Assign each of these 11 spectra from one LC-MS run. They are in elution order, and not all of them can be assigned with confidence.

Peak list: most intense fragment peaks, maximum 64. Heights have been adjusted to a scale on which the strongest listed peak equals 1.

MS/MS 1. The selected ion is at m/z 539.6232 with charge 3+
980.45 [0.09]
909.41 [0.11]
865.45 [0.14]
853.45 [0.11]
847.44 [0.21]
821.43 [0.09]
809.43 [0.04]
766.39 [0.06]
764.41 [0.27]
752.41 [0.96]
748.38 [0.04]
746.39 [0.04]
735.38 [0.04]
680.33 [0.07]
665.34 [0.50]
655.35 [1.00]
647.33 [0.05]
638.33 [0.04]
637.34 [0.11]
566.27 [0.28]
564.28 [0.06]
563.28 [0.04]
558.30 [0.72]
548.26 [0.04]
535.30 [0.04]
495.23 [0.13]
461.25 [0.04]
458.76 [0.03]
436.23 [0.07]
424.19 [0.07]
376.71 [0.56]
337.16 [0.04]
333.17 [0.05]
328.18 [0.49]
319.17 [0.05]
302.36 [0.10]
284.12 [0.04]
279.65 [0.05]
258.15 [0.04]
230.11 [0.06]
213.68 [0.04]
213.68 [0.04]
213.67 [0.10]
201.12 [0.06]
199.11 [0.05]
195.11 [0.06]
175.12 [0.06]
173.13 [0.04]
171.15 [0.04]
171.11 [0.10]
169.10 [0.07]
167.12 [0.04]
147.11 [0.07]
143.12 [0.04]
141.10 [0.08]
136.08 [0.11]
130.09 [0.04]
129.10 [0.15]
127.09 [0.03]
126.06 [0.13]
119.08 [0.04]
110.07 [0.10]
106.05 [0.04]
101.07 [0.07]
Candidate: TQGHAAVVTPPPSQAR [99%]
Explained intensity: 78%
Bonds covered: 11 of 15
Fragment matches: 101.07 is imm Q | 110.07 is imm H | 143.12 is internal AV-CO | 167.12 is internal PP-CO | 171.11 is internal AV | 173.13 is internal VT-CO | 175.12 is y1 | 195.11 is internal PP | 199.11 is internal TP | 201.12 is internal VT | 230.11 is b2 | 279.65 is y5²⁺ | 319.17 is y6-H2O²⁺ | 328.18 is y6²⁺ | 333.17 is b7²⁺ | 337.16 is internal GHAA | 376.71 is y7²⁺ | 424.19 is b4 | 461.25 is y4 | 495.23 is b5 | 548.26 is b6-H2O | 558.30 is y5 | 566.27 is b6 | 637.34 is y6-H2O | 638.33 is y6-NH3 | 647.33 is b7-H2O | 655.35 is y6 | 665.34 is b7 | 735.38 is y7-NH3 | 746.39 is b8-H2O | 752.41 is y7 | 764.41 is b8 | 847.44 is b9-H2O | 853.45 is y8 | 865.45 is b9

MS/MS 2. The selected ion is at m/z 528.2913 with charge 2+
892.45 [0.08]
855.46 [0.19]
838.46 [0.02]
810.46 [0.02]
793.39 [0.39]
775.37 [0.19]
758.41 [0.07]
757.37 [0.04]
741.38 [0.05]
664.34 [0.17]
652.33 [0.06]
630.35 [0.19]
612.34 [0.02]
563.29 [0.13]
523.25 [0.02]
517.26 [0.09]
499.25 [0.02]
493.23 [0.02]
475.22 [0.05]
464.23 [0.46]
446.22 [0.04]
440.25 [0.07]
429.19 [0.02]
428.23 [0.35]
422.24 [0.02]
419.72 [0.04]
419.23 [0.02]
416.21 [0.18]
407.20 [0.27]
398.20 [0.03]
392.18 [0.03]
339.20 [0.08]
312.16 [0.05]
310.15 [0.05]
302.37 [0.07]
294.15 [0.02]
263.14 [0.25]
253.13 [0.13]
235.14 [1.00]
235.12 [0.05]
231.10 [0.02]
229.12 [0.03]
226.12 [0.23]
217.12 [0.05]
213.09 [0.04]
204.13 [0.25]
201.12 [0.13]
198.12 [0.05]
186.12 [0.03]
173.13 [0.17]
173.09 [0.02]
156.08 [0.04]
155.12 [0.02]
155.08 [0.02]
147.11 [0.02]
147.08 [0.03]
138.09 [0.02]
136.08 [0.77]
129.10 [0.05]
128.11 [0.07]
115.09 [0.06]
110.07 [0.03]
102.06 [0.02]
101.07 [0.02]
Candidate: VTPQITPDGK [99%]
Explained intensity: 29%
Bonds covered: 7 of 9
Fragment matches: 101.07 is imm Q | 129.10 is y1-H2O | 147.11 is y1 | 173.13 is a2 | 186.12 is y2-H2O | 201.12 is b2 | 204.13 is y2 | 339.20 is internal PQI | 398.20 is y4-H2O | 416.21 is y4 | 419.23 is y8-H2O²⁺ | 419.72 is y8-NH3²⁺ | 428.23 is y8²⁺ | 440.25 is internal TPQI | 499.25 is y5-H2O | 517.26 is y5 | 612.34 is y6-H2O | 630.35 is y6 | 652.33 is internal PQITPD | 741.38 is y7-NH3 | 758.41 is y7 | 855.46 is y8

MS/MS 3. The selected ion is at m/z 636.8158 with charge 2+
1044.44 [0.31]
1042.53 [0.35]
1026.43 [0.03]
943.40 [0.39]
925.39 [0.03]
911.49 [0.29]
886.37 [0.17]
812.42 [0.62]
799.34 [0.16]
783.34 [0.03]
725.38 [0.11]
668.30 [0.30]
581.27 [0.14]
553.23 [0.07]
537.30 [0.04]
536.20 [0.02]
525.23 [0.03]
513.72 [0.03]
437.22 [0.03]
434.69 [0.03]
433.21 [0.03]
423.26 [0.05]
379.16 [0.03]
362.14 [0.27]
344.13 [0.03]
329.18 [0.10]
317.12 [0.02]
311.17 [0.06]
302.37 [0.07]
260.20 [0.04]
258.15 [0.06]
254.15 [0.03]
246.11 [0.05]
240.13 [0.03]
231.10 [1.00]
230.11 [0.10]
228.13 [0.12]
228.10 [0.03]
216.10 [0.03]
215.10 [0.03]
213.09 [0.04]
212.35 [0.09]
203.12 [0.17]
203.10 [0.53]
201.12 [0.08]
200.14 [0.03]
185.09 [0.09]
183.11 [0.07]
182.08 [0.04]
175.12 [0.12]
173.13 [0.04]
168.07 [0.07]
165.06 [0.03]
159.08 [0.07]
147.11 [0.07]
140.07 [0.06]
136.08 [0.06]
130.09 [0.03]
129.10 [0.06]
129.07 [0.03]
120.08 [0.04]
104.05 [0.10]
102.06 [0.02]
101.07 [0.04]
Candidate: TEMVSSTNYIK [90%]
Explained intensity: 52%
Bonds covered: 8 of 10
Fragment matches: 102.06 is imm E | 104.05 is imm M | 129.10 is y1-H2O | 130.09 is y1-NH3 | 136.08 is imm Y | 147.11 is y1 | 203.10 is a2 | 213.09 is b2-H2O | 216.10 is internal TN | 231.10 is b2 | 260.20 is y2 | 344.13 is b3-H2O | 362.14 is b3 | 379.16 is internal TNY | 423.26 is y3 | 537.30 is y4 | 725.38 is y6 | 812.42 is y7 | 911.49 is y8 | 1042.53 is y9
Apparently also in the isolation window: AGVTGSMSGSFDR, charge 2, m/z 636.29; its peaks: 129.07 is b2 | 175.12 is y1 | 228.13 is b3 | 329.18 is b4 | 437.22 is y3 | 581.27 is y5 | 668.30 is y6 | 799.34 is y7 | 886.37 is y8 | 943.40 is y9 | 1044.44 is y10

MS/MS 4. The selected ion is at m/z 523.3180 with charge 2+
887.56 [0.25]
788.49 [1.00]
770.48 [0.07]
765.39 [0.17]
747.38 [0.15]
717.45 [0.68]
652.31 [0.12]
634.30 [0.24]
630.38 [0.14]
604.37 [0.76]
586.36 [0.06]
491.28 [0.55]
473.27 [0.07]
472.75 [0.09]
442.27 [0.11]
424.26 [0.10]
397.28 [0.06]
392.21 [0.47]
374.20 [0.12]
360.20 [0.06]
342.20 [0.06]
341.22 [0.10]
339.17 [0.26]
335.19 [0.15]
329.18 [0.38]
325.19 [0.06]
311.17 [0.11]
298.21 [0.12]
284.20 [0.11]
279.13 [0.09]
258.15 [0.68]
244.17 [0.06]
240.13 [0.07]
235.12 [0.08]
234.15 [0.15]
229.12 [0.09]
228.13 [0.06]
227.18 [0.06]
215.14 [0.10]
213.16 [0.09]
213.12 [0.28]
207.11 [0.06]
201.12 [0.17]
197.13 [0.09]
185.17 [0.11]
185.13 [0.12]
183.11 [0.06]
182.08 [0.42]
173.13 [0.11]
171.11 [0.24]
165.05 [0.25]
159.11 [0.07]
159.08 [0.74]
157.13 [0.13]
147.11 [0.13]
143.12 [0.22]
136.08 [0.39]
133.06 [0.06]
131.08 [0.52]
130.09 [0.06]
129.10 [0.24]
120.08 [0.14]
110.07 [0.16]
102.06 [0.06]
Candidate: SAVAILVGTSK [99%]
Explained intensity: 67%
Bonds covered: 9 of 10
Fragment matches: 129.10 is y1-H2O | 130.09 is y1-NH3 | 131.08 is a2 | 143.12 is internal AV-CO | 147.11 is y1 | 157.13 is internal AI-CO | 159.08 is b2 | 171.11 is internal AV | 185.13 is internal AI | 185.17 is internal LV-CO | 213.16 is internal LV | 227.18 is internal IL | 234.15 is y2 | 240.13 is b3-H2O | 258.15 is b3 | 284.20 is internal VAI | 298.21 is internal AIL | 311.17 is b4-H2O | 329.18 is b4 | 335.19 is y3 | 374.20 is y4-H2O | 392.21 is y4 | 397.28 is internal VAIL | 424.26 is b5-H2O | 442.27 is b5 | 473.27 is y5-H2O | 491.28 is y5 | 586.36 is y6-H2O | 604.37 is y6 | 717.45 is y7 | 770.48 is y8-H2O | 788.49 is y8 | 887.56 is y9

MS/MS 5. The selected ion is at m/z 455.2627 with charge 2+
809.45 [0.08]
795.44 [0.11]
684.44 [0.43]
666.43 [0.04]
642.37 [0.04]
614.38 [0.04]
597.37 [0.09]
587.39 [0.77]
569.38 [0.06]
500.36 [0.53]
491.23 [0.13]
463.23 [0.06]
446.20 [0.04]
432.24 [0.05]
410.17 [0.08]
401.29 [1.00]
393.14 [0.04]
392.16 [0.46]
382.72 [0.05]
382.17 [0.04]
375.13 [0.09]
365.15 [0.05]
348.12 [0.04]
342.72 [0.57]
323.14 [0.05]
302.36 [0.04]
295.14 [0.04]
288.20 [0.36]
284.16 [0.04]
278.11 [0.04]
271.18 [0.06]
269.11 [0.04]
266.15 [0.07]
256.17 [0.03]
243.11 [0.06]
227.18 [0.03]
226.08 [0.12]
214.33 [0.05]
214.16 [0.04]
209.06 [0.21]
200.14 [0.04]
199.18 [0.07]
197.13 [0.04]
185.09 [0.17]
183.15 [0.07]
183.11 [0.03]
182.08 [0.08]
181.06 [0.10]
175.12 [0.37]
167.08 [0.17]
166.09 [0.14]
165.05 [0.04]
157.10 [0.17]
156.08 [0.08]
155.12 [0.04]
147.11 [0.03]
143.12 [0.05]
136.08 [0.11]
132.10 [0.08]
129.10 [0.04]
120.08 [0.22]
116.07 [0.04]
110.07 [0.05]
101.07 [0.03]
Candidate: [Gln->pyro-Glu]-QNPSVIIR [99%]
Explained intensity: 72%
Bonds covered: 6 of 7
Fragment matches: 101.07 is imm Q | 157.10 is internal PS-CO | 167.08 is internal PS-H2O | 175.12 is y1 | 185.09 is internal PS | 199.18 is internal II-CO | 209.06 is b2-NH3 | 226.08 is b2 | 227.18 is internal II | 266.15 is internal PSV-H2O | 271.18 is y2-NH3 | 284.16 is internal PSV | 288.20 is y2 | 295.14 is a3 | 323.14 is b3 | 342.72 is y6²⁺ | 382.17 is a4 | 392.16 is b4-H2O | 393.14 is b4-NH3 | 401.29 is y3 | 410.17 is b4 | 491.23 is b5-H2O | 500.36 is y4 | 569.38 is y5-H2O | 587.39 is y5 | 666.43 is y6-H2O | 684.44 is y6

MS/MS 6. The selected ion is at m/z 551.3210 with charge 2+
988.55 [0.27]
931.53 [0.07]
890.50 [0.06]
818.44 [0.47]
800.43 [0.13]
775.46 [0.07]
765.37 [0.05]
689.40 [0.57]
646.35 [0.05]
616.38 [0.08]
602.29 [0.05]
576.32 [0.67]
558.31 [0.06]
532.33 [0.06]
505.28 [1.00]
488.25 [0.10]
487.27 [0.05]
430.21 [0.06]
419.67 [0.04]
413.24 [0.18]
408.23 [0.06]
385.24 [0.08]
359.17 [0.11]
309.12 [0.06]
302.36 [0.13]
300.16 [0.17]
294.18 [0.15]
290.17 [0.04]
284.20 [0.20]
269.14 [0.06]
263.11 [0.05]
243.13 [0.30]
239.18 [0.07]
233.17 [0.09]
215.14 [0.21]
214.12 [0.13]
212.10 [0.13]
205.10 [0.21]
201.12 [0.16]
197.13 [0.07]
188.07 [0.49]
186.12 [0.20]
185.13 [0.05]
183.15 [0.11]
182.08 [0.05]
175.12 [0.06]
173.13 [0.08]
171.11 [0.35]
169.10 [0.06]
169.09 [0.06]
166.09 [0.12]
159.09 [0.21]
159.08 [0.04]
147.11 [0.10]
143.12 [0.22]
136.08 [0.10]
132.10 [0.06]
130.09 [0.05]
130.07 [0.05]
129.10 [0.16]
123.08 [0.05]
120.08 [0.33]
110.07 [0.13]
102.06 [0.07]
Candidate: LGLEIAPNFK [99%]
Explained intensity: 65%
Bonds covered: 9 of 9
Fragment matches: 102.06 is imm E | 120.08 is imm F | 129.10 is y1-H2O | 130.09 is y1-NH3 | 143.12 is a2 | 147.11 is y1 | 169.10 is internal AP | 171.11 is b2 | 185.13 is internal IA | 212.10 is internal PN | 215.14 is internal LE-CO | 243.13 is internal LE | 284.20 is b3 | 294.18 is y2 | 300.16 is internal GLE | 359.17 is internal PNF | 385.24 is a4 | 408.23 is y3 | 413.24 is b4 | 430.21 is internal APNF | 487.27 is y4-H2O | 488.25 is y4-NH3 | 505.28 is y4 | 576.32 is y5 | 689.40 is y6 | 800.43 is y7-H2O | 818.44 is y7 | 931.53 is y8 | 988.55 is y9

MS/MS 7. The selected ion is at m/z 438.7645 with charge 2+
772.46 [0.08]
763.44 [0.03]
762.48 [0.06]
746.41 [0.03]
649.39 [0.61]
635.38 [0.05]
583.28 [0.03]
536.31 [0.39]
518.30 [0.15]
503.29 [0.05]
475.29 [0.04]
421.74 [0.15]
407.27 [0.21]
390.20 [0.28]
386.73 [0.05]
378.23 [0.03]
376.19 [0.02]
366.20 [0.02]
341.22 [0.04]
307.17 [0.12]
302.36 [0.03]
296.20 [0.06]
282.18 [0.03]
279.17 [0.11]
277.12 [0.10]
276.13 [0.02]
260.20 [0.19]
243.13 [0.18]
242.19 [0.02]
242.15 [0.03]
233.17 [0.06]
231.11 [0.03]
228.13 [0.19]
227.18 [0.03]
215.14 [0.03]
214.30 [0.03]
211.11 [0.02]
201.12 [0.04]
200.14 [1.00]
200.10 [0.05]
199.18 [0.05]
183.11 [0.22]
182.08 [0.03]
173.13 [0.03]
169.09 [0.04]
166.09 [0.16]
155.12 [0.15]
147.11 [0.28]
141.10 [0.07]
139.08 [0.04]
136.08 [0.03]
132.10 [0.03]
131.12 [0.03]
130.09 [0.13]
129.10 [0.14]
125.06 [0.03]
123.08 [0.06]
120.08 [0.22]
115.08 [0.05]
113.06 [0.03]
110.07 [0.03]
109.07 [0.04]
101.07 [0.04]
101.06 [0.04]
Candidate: NLIEFIK [45%]; NILEFLK [45%]; NIIEFLK [5%]
The I/L forms fit the peaks equally well.
Fragment matches under the best match: 120.08 is imm F | 129.10 is y1-H2O | 130.09 is y1-NH3 | 147.11 is y1 | 199.18 is internal LI-CO | 200.14 is a2 | 211.11 is b2-NH3 | 215.14 is internal IE-CO | 227.18 is internal LI | 228.13 is b2 | 242.19 is y2-H2O | 243.13 is internal IE | 260.20 is y2 | 277.12 is internal EF | 341.22 is b3 | 390.20 is internal IEF | 407.27 is y3 | 503.29 is internal LIEF | 518.30 is y4-H2O | 536.31 is y4 | 649.39 is y5 | 762.48 is y6

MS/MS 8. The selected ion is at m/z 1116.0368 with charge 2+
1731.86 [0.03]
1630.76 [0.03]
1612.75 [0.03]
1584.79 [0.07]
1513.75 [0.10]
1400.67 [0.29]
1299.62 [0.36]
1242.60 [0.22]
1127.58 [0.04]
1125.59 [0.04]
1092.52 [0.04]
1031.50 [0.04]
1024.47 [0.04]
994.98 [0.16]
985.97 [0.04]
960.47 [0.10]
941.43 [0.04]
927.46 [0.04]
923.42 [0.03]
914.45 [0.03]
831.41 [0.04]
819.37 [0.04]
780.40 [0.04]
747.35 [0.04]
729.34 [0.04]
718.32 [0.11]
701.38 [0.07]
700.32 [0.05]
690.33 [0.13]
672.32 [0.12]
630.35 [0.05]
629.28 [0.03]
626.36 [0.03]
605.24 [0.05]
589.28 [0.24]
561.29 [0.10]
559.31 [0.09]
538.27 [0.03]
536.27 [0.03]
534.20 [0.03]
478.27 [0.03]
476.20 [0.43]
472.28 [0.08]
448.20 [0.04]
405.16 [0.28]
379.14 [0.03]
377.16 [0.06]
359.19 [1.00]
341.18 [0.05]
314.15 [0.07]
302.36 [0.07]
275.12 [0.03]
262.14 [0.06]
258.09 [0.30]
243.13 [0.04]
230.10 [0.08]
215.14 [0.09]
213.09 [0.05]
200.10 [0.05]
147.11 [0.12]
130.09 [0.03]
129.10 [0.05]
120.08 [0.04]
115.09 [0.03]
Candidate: EIPC[Carbamidomethyl]FALTGPNAGSDAASIPDK [99%]
Explained intensity: 80%
Bonds covered: 16 of 21
Fragment matches: 120.08 is imm F | 129.10 is y1-H2O | 130.09 is y1-NH3 | 147.11 is y1 | 213.09 is internal PD | 215.14 is a2 | 230.10 is internal PC[Carbamidomethyl]-CO | 243.13 is b2 | 258.09 is internal PC[Carbamidomethyl] | 262.14 is y2 | 341.18 is y3-H2O | 359.19 is y3 | 379.14 is internal C[Carbamidomethyl]FA | 405.16 is internal PC[Carbamidomethyl]F | 472.28 is y4 | 476.20 is internal PC[Carbamidomethyl]FA | 559.31 is y5 | 589.28 is internal PC[Carbamidomethyl]FAL | 629.28 is b5-H2O | 630.35 is y6 | 690.33 is a6 | 700.32 is b6-H2O | 701.38 is y7 | 718.32 is b6 | 831.41 is b7 | 914.45 is b8-H2O | 960.47 is y10 | 985.97 is y20-H2O²⁺ | 994.98 is y20²⁺ | 1031.50 is y11 | 1242.60 is y13 | 1299.62 is y14 | 1400.67 is y15 | 1513.75 is y16 | 1584.79 is y17 | 1731.86 is y18

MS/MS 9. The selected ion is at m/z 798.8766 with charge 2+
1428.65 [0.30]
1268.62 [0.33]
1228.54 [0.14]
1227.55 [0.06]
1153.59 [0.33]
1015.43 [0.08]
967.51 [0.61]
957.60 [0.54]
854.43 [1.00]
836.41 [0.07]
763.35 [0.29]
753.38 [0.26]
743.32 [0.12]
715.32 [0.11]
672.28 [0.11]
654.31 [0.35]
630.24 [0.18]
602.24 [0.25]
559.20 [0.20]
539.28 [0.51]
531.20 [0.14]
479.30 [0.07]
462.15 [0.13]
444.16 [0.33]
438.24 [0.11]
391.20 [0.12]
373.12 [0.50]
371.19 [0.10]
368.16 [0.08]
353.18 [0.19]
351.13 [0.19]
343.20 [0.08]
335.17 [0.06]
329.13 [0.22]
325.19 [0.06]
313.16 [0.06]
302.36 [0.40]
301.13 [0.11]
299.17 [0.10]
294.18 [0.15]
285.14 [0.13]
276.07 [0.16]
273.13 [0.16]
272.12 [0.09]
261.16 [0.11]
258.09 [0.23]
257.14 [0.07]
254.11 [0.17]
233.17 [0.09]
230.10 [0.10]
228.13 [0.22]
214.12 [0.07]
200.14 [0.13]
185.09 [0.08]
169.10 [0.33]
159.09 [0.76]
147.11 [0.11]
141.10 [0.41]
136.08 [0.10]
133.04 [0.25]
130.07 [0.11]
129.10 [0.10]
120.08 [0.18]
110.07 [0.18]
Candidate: APC[Carbamidomethyl]DWITVDTGSFK [99%]
Explained intensity: 69%
Bonds covered: 12 of 13
Species: Legionella pneumophila
Fragment matches: 120.08 is imm F | 129.10 is y1-H2O | 133.04 is imm C(cam) | 141.10 is a2 | 147.11 is y1 | 159.09 is imm W | 169.10 is b2 | 230.10 is internal PC[Carbamidomethyl]-CO | 258.09 is internal PC[Carbamidomethyl] | 276.07 is internal C[Carbamidomethyl]D | 294.18 is y2 | 301.13 is a3 | 329.13 is b3 | 373.12 is internal PC[Carbamidomethyl]D | 438.24 is y4 | 444.16 is b4 | 462.15 is internal C[Carbamidomethyl]DW | 539.28 is y5 | 559.20 is internal PC[Carbamidomethyl]DW | 602.24 is a5 | 630.24 is b5 | 654.31 is y6 | 672.28 is internal PC[Carbamidomethyl]DWI | 715.32 is a6 | 743.32 is b6 | 753.38 is y7 | 763.35 is y13²⁺ | 836.41 is y8-H2O | 854.43 is y8 | 967.51 is y9 | 1153.59 is y10 | 1268.62 is y11 | 1428.65 is y12

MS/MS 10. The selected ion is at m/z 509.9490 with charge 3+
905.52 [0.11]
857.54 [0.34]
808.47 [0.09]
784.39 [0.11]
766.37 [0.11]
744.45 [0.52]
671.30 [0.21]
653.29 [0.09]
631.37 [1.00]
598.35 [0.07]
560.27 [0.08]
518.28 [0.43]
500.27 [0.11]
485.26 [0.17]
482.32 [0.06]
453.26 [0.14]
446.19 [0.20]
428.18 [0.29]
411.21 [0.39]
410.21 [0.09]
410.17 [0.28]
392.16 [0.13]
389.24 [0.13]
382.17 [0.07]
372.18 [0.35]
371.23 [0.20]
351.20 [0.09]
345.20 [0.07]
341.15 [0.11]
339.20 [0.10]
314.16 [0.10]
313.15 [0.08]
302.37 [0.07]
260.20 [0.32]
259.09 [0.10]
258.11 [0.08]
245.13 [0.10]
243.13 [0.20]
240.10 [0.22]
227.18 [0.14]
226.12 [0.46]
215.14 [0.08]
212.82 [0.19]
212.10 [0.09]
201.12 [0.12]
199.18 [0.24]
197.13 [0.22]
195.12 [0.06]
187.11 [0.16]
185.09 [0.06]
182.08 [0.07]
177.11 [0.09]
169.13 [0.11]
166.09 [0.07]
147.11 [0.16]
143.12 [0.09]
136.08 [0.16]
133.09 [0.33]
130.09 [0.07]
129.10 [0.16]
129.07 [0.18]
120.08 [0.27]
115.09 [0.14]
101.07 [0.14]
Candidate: EQTSPQLIIEELK [99%]
Explained intensity: 63%
Bonds covered: 9 of 12
Fragment matches: 101.07 is imm Q | 129.10 is y1-H2O | 130.09 is y1-NH3 | 147.11 is y1 | 185.09 is internal SP | 195.12 is y3²⁺ | 199.18 is internal LI-CO | 215.14 is internal IE-CO | 226.12 is internal PQ | 227.18 is internal LI | 240.10 is b2-H2O | 243.13 is internal IE | 258.11 is b2 | 259.09 is internal EE | 260.20 is y2 | 313.15 is internal SPQ | 339.20 is internal PQL | 341.15 is b3-H2O | 371.23 is y3-H2O | 372.18 is internal IEE | 389.24 is y3 | 428.18 is b4-H2O | 446.19 is b4 | 485.26 is internal IIEE | 500.27 is y4-H2O | 518.28 is y4 | 631.37 is y5 | 653.29 is b6-H2O | 671.30 is b6 | 744.45 is y6 | 766.37 is b7-H2O | 784.39 is b7 | 857.54 is y7

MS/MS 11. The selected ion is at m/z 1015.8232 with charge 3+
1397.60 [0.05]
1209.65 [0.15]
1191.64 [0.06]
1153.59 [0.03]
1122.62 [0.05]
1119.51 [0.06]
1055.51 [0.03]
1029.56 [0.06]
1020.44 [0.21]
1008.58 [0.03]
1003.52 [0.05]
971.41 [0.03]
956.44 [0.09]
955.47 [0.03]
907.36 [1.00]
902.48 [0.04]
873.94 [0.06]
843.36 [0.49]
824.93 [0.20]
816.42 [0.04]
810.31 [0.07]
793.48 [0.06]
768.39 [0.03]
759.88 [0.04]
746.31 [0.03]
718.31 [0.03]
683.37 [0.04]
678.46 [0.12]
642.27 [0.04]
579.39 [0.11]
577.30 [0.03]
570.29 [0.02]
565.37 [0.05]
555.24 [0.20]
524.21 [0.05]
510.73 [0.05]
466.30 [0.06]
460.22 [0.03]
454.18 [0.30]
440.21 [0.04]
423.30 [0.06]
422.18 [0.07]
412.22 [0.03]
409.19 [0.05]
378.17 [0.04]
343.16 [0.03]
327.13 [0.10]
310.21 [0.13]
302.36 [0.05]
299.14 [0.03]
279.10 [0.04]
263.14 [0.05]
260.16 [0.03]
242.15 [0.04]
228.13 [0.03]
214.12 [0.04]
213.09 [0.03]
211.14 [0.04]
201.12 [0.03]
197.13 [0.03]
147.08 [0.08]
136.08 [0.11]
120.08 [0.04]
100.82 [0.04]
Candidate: IPVIGVVDTNNSPDNIDYVIPGNDDSM[Oxidation]R [99%]
Explained intensity: 79%
Bonds covered: 16 of 27
Species: Legionella pneumophila
Fragment matches: 136.08 is imm Y | 197.13 is internal PV | 211.14 is b2 | 213.09 is internal PD | 228.13 is internal NI | 263.14 is internal YV | 279.10 is internal DY | 299.14 is internal NSP | 310.21 is b3 | 327.13 is internal PDN | 343.16 is internal DNI | 378.17 is internal DYV | 409.19 is y3 | 422.18 is y8-CH4SO²⁺ | 423.30 is b4 | 440.21 is internal PDNI | 454.18 is y8²⁺ | 460.22 is y4-CH4SO | 466.30 is internal PVIGV | 510.73 is y9²⁺ | 524.21 is y4 | 555.24 is internal PDNID | 565.37 is internal PVIGVV | 579.39 is b6 | 678.46 is b7 | 718.31 is internal PDNIDY | 746.31 is y7-CH4SO | 793.48 is b8 | 810.31 is y7 | 843.36 is y8-CH4SO | 907.36 is y8 | 956.44 is y9-CH4SO | 1008.58 is b10 | 1020.44 is y9 | 1055.51 is y10-CH4SO | 1119.51 is y10 | 1122.62 is b11 | 1191.64 is b12-H2O | 1209.65 is b12 | 1397.60 is y12

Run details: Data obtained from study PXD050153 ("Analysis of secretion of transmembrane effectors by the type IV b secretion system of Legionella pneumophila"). The origin of the sample is Legionella pneumophila. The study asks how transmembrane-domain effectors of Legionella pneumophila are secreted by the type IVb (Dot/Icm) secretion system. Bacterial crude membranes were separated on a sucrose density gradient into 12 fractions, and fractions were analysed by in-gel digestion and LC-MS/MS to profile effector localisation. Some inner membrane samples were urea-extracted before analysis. Proteolysis: trypsin. For these measurements the instrument was Q Exactive and fragmentation was done by HCD.